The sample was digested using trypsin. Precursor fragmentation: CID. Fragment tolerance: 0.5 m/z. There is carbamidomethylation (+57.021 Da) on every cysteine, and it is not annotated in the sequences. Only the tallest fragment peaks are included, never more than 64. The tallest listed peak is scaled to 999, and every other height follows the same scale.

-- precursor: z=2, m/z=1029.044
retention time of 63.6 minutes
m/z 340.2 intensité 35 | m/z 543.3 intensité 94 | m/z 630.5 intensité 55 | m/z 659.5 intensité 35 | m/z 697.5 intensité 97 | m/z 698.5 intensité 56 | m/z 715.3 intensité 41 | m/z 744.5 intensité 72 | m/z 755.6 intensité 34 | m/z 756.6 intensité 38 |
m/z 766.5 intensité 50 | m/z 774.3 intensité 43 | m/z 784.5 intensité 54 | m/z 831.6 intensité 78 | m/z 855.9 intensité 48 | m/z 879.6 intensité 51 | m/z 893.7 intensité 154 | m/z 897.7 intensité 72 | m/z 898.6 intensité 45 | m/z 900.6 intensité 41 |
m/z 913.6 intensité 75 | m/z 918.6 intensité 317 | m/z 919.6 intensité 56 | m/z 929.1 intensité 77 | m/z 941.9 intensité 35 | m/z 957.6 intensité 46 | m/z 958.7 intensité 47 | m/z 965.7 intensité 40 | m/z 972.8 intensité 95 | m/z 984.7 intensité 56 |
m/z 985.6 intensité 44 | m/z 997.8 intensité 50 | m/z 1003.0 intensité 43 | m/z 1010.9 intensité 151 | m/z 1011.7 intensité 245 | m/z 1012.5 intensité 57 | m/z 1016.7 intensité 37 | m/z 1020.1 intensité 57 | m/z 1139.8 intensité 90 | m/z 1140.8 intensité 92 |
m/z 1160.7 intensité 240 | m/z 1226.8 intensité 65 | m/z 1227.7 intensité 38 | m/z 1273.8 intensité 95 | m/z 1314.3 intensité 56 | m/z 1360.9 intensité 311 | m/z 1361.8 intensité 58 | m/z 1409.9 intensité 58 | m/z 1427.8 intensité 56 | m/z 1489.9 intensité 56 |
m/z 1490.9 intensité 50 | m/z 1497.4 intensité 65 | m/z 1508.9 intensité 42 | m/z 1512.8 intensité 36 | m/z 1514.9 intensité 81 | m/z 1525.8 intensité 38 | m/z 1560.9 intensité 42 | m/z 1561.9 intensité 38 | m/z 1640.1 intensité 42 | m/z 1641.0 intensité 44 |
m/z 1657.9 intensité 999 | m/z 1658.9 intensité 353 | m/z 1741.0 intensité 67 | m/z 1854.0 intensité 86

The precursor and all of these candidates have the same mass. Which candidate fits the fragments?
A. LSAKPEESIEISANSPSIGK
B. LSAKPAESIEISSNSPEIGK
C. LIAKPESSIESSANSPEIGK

B, LSAKPAESIEISSNSPEIGK. Matching b and y ions: 9 for A, 23 for B and 9 for C.

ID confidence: 99%
Peak labels:
y5 543.3
y6 630.5
y7 744.5
y8 831.6
y9 918.6
y11 1160.7
y12 1273.8
y13 1360.9
y14 1489.9
y15 1560.9
y16 1657.9
y17++ 893.7
y18++ 929.1
y19++ 972.8
b7 697.5
b8 784.5
b9 897.7
b11 1139.8
b12 1226.8
b14 1427.8
b15 1514.9
b17 1741.0
b18 1854.0
y9-H2O 900.6
y16-H2O 1640.1
b8-H2O 766.5
b9-H2O 879.6
b14-H2O 1409.9
a8 756.6
b7 isotope 698.5
b9 isotope 898.6
y9 isotope 919.6
b12 isotope 1227.7
y13 isotope 1361.8
y14 isotope 1490.9
y15 isotope 1561.9
y16 isotope 1658.9